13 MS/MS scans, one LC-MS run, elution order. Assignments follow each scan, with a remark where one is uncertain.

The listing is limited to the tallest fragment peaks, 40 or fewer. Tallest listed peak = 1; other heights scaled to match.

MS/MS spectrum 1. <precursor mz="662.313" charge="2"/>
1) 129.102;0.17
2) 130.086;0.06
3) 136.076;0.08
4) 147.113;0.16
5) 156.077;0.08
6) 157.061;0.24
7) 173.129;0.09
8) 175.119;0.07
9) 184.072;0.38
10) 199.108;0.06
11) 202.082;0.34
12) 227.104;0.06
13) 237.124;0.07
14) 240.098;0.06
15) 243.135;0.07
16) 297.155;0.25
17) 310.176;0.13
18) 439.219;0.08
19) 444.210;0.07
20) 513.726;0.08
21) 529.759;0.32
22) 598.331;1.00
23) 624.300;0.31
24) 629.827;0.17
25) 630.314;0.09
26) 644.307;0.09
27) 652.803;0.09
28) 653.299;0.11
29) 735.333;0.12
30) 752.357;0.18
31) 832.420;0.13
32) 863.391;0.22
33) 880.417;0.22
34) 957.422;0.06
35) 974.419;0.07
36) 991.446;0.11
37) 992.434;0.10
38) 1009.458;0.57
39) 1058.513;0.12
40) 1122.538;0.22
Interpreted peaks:
147.113: y1
310.176: y2
439.219: y3
624.300: y5
752.357: y6
880.417: y7
1009.458: y8
1122.538: y9
202.082: b2
444.210: b4
129.102: y1-H2O
130.086: y1-NH3
735.333: y6-NH3
863.391: y7-NH3
991.446: y8-H2O
992.434: y8-NH3
184.072: b2-H2O
297.155: b3-H2O
243.135: internal IE
136.076: Imm-Y
Rank 1: (+57.02)-GSIEQQGQEYK
Estimated confidence: 70%

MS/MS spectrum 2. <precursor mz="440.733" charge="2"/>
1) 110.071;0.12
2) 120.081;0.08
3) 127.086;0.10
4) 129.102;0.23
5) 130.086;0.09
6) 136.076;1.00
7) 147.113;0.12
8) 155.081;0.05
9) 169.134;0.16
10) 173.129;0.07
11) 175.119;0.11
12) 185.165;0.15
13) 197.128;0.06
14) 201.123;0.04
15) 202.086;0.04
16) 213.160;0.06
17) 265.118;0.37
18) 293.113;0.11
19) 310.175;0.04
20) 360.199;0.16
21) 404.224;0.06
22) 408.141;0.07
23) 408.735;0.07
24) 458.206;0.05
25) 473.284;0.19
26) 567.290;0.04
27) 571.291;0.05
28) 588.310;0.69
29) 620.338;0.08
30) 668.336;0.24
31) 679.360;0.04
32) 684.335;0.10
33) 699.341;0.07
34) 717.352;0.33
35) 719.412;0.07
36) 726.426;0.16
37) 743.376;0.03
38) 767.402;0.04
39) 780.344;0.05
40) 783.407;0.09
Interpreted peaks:
147.113: y1
310.175: y2
684.335: y5
783.407: y6
197.128: b2
458.206: b4
571.291: b5
129.102: y1-H2O
130.086: y1-NH3
620.338: y5-CH4SO
719.412: y6-CH4SO
169.134: a2
408.735: precursor-CH4SO²⁺
136.076: Imm-Y
Rank 1: PVM(+15.99)NLYK
Estimated confidence: 85%

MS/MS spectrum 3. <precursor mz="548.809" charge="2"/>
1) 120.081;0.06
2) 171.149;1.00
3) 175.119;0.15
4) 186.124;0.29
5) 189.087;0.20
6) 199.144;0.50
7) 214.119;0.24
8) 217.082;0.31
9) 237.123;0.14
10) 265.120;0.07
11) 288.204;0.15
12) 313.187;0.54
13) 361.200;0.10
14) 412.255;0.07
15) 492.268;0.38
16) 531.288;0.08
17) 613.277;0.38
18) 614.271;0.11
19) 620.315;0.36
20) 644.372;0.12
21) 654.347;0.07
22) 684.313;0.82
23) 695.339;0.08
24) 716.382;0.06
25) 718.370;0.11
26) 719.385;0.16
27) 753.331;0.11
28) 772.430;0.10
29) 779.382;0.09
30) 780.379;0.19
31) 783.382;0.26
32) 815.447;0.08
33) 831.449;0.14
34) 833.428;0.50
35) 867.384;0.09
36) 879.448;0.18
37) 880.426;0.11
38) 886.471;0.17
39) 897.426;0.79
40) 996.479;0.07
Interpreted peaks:
175.119: y1
288.204: y2
531.288: y4
644.372: y5
772.430: y6
886.471: y7
492.268: y8²⁺
Rank 1: LPNQLENIR
Estimated confidence: 90%

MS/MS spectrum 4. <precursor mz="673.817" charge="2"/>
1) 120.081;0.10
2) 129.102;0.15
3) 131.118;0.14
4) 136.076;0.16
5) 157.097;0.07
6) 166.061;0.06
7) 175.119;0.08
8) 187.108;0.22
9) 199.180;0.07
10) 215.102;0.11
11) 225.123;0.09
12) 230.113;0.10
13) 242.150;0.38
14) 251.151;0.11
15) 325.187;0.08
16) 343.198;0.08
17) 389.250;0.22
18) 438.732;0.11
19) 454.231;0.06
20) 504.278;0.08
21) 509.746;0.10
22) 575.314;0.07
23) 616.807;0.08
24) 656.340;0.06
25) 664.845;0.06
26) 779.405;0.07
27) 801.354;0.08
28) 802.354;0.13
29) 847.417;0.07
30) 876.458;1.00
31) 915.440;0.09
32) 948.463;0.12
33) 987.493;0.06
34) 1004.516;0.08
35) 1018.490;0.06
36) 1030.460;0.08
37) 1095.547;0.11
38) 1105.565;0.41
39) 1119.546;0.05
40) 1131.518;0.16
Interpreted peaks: nothing assigned
Rank 1: unidentified

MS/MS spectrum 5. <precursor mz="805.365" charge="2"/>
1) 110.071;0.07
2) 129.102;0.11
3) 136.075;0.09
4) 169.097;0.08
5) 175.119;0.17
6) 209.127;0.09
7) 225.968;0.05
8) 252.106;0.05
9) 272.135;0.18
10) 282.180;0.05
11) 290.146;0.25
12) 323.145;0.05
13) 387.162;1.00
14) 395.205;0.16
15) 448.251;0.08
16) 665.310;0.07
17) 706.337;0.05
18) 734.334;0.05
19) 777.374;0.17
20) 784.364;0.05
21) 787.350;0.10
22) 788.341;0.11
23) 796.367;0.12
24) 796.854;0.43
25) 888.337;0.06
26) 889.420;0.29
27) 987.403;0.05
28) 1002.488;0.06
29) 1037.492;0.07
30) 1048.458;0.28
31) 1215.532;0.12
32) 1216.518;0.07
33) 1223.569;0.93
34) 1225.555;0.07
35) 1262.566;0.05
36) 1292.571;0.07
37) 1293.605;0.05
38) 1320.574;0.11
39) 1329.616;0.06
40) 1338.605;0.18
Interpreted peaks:
175.119: y1
395.205: y3
1037.492: y8
1223.569: y10
1338.605: y11
272.135: b2
387.162: b3
888.337: b7
987.403: b8
1215.532: b10
1320.574: y11-H2O
796.367: precursor-H2O²⁺
796.854: precursor-NH3²⁺
136.075: Imm-Y
Rank 1: RDN(+0.98)GEWEVVEGYR
Estimated confidence: 99%

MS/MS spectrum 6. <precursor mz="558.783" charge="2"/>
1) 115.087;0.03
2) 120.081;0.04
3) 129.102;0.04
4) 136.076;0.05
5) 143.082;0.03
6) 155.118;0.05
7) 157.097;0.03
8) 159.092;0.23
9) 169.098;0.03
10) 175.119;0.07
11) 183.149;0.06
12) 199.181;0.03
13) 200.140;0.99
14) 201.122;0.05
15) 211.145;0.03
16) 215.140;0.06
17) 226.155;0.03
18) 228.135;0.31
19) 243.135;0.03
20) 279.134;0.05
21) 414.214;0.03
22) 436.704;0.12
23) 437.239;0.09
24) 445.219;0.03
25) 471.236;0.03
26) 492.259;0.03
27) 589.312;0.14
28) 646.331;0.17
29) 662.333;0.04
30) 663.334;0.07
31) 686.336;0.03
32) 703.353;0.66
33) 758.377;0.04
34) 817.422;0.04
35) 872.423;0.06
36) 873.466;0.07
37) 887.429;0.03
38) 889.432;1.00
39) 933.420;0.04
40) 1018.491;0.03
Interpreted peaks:
175.119: y1
492.259: y4
589.312: y5
646.331: y6
703.353: y7
889.432: y8
445.219: y8²⁺
228.135: b2
414.214: b3
471.236: b4
436.704: y8-NH3²⁺
200.140: a2
136.076: Imm-Y
159.092: Imm-W
Rank 1: (+57.02)-GLWGGPGPYR
Estimated confidence: 65%

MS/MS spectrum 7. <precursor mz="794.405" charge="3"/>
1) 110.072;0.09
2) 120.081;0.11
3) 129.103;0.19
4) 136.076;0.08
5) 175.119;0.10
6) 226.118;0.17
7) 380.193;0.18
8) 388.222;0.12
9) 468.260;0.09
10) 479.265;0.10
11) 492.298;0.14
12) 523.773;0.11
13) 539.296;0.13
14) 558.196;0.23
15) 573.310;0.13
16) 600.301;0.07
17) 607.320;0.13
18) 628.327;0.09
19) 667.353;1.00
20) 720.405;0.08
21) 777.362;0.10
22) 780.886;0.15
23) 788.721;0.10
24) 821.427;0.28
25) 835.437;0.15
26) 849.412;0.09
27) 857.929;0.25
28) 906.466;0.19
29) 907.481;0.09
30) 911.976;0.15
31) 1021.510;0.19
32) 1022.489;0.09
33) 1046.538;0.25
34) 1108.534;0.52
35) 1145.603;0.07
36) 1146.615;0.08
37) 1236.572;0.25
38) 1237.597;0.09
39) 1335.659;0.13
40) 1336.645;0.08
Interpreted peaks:
175.119: y1
492.298: y4
607.320: y5
720.405: y6
835.437: y7
906.466: y8
1021.510: y9
1108.534: y10
1236.572: y11
1335.659: y12
780.886: y14²⁺
857.929: y16²⁺
539.296: b5
667.353: b6
821.427: b8
1046.538: b10
523.773: b10²⁺
1145.603: b11
573.310: b11²⁺
849.412: y16-NH3²⁺
628.327: b12-H2O²⁺
788.721: precursor-NH3³⁺
226.118: internal QP
380.193: internal QPGP
479.265: internal PGPQV
120.081: Imm-F
1146.615: b11 M+1
Rank 1: RGPEVQPGPQVQSDADIDAFVR
Estimated confidence: 90%

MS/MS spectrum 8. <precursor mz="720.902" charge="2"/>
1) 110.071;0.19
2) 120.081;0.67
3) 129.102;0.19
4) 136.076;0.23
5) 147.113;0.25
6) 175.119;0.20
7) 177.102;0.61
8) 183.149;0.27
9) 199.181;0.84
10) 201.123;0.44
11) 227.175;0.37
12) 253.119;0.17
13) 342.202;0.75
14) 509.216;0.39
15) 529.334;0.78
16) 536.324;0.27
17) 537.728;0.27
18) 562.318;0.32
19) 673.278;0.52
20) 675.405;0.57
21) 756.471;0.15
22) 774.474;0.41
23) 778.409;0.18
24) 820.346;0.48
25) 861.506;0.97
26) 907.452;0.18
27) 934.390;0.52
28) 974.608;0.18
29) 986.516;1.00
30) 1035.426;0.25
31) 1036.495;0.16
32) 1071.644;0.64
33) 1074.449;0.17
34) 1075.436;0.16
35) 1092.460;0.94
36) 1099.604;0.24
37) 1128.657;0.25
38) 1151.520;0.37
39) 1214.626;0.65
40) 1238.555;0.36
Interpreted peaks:
147.113: y1
529.334: y5
986.516: y9
1099.604: y10
1214.626: y11
227.175: b2
342.202: b3
129.102: y1-H2O
201.123: y2-NH3
199.181: a2
Rank 1: LLDIN(+0.98)DNIPTLAK
Estimated confidence: 85%
Next best: LLDINDN(+0.98)IPTLAK (confidence 10%)
Localization is not certain.

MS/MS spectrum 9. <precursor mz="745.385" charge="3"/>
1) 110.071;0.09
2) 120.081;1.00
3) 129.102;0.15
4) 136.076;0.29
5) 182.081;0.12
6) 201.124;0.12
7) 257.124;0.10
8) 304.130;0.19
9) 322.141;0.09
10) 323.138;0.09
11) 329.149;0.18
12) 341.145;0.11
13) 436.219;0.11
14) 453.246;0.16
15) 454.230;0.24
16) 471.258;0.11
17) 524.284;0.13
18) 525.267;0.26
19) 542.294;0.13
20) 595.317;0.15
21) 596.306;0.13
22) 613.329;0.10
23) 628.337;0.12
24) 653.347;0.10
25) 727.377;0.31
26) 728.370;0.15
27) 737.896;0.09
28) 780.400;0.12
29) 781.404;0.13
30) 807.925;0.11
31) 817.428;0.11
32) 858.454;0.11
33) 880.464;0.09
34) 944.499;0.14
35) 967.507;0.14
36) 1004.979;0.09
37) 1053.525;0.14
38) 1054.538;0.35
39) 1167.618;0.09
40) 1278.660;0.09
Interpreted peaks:
182.081: y1
329.149: y2
201.124: b2
1278.660: b11
737.896: b13²⁺
807.925: b15-H2O²⁺
858.454: b16-H2O²⁺
944.499: b18-H2O²⁺
110.071: Imm-H
120.081: Imm-F
136.076: Imm-Y
Rank 1: SLKDEDVLQHLPVGTTATFY
Estimated confidence: 80%

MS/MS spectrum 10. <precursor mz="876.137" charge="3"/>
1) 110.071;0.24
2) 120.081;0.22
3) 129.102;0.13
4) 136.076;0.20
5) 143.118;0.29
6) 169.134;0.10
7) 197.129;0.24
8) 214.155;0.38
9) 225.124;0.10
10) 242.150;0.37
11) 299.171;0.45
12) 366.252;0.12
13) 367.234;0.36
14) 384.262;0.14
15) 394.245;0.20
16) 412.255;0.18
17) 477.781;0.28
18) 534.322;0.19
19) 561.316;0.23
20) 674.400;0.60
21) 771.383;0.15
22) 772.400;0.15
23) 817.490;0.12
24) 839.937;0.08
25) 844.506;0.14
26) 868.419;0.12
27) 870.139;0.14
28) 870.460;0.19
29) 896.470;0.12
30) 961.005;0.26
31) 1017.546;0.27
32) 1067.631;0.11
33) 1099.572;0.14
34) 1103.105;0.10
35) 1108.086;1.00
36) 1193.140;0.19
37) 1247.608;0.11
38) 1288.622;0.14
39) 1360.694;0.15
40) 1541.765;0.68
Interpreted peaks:
1288.622: y11
1541.765: y14
771.383: y14²⁺
896.470: y16²⁺
1108.086: y20²⁺
1193.140: y22²⁺
242.150: b2
299.171: b3
412.255: b4
1099.572: y20-NH3²⁺
225.124: b2-NH3
394.245: b4-H2O
817.490: b8-H2O
477.781: b9-H2O²⁺
1067.631: b10-H2O
534.322: b10-H2O²⁺
214.155: a2
384.262: a4
870.139: precursor-H2O³⁺
870.460: precursor-NH3³⁺
169.134: internal PV-CO
197.129: internal PV
367.234: internal GIPV
561.316: internal PVVQH
674.400: internal PVVQHL
110.071: Imm-H
136.076: Imm-Y
Rank 1: QLGIPVVQHLPGVGSNLQDHLELY
Estimated confidence: 90%

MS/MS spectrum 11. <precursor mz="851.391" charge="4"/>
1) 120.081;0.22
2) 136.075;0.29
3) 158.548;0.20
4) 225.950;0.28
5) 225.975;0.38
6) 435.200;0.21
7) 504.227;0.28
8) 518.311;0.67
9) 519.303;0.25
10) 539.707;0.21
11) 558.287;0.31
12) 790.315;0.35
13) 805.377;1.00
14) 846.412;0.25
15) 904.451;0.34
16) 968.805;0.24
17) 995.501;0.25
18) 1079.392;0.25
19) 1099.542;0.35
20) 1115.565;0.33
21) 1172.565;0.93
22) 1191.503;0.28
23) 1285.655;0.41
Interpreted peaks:
518.311: y4
805.377: y7
904.451: y8
1115.565: y10
558.287: y10²⁺
1172.565: y11
1285.655: y12
790.315: b7
1191.503: b10
120.081: Imm-F
136.075: Imm-Y
Rank 1: AC(+57.02)VEC(+57.02)GIQC(+57.02)LLYTSSM(+15.99)EVIGPNVN(+0.98)GDPFVR
Estimated confidence: 85%

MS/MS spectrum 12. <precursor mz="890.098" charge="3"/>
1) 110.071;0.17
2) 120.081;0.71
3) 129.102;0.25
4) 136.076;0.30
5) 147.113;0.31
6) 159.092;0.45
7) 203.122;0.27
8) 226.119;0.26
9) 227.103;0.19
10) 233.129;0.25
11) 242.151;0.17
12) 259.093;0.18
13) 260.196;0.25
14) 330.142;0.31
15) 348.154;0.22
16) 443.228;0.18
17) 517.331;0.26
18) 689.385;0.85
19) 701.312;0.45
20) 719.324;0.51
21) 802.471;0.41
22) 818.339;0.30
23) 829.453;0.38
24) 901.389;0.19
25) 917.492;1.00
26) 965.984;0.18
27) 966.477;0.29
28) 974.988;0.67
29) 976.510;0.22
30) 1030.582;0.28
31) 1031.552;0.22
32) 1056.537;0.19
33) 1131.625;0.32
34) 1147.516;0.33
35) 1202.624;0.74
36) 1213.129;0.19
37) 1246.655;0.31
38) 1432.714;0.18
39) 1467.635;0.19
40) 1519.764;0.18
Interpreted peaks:
147.113: y1
260.196: y2
517.331: y5
689.385: y7
802.471: y8
917.492: y9
1030.582: y10
1131.625: y11
1246.655: y12
1432.714: y13
1519.764: y14
974.988: y18²⁺
259.093: b2
719.324: b6
129.102: y1-H2O
965.984: y18-H2O²⁺
966.477: y18-NH3²⁺
701.312: b6-H2O
226.119: internal PQ
227.103: internal EP
330.142: internal PYS-H2O
348.154: internal PYS
120.081: Imm-F
136.076: Imm-Y
159.092: Imm-W
Rank 1: EEPYSLPQGFSWDTLDLGDSAVLK with an M+1 precursor
Estimated confidence: 99%

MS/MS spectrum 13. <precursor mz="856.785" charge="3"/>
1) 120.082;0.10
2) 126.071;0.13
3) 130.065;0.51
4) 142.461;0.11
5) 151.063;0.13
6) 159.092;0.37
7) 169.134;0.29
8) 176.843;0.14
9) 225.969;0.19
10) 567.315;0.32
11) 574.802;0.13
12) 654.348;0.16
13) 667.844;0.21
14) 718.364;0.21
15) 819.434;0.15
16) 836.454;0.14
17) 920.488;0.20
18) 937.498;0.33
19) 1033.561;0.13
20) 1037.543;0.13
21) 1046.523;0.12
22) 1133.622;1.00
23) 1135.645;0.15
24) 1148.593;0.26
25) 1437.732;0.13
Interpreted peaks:
836.454: y8
937.498: y9
1133.622: y11
567.315: y11²⁺
920.488: b9
1033.561: b10
1148.593: b11
574.802: b11²⁺
667.844: b12²⁺
718.364: b13²⁺
819.434: y8-NH3
120.082: Imm-F
159.092: Imm-W
Rank 1: TPN(+0.98)AVHSIVLDWTPVTFIDSVGAK
Estimated confidence: 75%

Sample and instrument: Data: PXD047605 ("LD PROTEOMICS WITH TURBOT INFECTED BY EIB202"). This sample is of Scophthalmus maximus origin. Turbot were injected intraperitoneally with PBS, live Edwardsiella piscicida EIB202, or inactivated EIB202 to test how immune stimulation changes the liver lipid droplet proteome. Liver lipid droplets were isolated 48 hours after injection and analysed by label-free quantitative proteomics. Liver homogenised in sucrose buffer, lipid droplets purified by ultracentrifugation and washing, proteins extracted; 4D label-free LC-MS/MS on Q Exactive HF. The sample: material: liver lipid droplets; time: 48 hours post-injection; treatment: PBS injection (control). The protein sample was treated with trypsin for digestion. Instrument used: Q Exactive HF. Fragmentation used: HCD.